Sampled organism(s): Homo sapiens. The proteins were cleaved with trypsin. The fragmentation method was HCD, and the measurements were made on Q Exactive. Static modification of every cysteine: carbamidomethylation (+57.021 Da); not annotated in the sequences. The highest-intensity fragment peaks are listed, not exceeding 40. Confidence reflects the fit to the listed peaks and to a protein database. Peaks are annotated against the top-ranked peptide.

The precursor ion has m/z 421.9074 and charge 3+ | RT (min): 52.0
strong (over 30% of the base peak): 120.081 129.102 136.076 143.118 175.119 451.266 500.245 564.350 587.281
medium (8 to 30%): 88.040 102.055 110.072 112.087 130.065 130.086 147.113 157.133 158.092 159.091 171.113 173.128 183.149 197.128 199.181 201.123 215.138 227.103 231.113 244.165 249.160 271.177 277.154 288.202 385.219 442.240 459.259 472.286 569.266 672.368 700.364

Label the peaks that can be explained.
  175.12 y1+ +R
  288.20 y2+ +L
  451.27 y3+ +Y
  564.35 y4+ +L
  385.22 b3+ +RLD
  500.25 b4+ +D
  587.28 b5+ +S
  700.36 b6+ +L
  158.09 y1-NH3+
  271.18 y2-NH3+
  569.27 b5-H2O+
  672.37 a6+
  173.13 internal SL-CO
  201.12 internal SL
  249.16 internal LY-CO
  277.15 internal LY
  88.04 imm. D
  112.09 imm. R-NH3
  136.08 imm. Y

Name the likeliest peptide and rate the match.
RLDDSLLYLR (prob. 0.99)

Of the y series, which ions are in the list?
y1, y2, y3 and y4.

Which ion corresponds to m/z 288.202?
Ion: y2+. m/z: 288.202. Corresponds to the last 2 residues (LR), charge 1+.

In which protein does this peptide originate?
Large ribosomal subunit protein bL19m (MRPL19, P49406), residues 182 to 191.

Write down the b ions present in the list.
b3, b4, b5 and b6.